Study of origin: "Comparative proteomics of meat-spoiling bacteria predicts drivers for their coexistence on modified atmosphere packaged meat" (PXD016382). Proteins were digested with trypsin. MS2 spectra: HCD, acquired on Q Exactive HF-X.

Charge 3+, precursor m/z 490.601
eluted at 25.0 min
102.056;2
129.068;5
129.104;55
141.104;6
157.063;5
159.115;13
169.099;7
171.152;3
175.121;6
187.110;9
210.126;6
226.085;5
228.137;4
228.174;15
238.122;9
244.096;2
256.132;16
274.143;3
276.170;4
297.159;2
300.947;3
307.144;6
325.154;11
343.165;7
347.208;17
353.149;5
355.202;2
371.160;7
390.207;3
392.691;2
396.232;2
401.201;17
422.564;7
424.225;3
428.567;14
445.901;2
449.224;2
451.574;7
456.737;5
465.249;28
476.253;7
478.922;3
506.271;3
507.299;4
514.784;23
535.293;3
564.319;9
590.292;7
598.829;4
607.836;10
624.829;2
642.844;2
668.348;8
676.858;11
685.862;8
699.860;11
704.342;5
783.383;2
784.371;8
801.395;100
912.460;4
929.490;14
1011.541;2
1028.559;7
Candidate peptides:
  VSSS(-18.01)VVKPNNEATR (0.50)
  VSS(-18.01)SVVKPNNEATR (0.30)
  VS(-18.01)SSVVKPNNEATR (0.05)
Same sequence; the site is what is uncertain.
From protein: Large ribosomal subunit protein uL30 (rpmD, A0AB35G0S4); Residues: 31-44; Protein's organism: Leuconostoc gelidum
Peak assignments for the first candidate: y(7) at 801.395; y(8)^2 at 465.249; y(9)^2 at 514.784; y(3) at 347.208; y(7)^2 at 401.201; b(3)-H2O at 256.132; internal-VK at 228.174; y(8) at 929.490; y(12)^3 at 428.567; a(2) at 159.115; y(13)-H2O^2 at 676.858; b(4)-H2O at 325.154; b(2) at 187.110; y(10)^2 at 564.319; y(13)^2 at 685.862; y(7)-NH3 at 784.371; b(4) at 343.165; y(5) at 590.292; y(4) at 476.253; y(9) at 1028.559; b(2)-H2O at 169.099; y(1) at 175.121; internal-NE-H2O at 226.085; internal-SS(-18.01)-CO at 129.068; y(6) at 704.342; y(8)-NH3^2 at 456.737; internal-SS(-18.01) at 157.063; y(11)^2 at 598.829; y(2) at 276.170; y(8)-NH3 at 912.460; y(9)-NH3^2 at 506.271; b(5)-H2O at 424.225; b(3) at 274.143; y(9)-NH3 at 1011.541; y(7)-NH3^2 at 392.691; internal-NE at 244.096; y(7)-H2O at 783.383; immonium E at 102.056; internal-SS(-18.01)VV at 355.202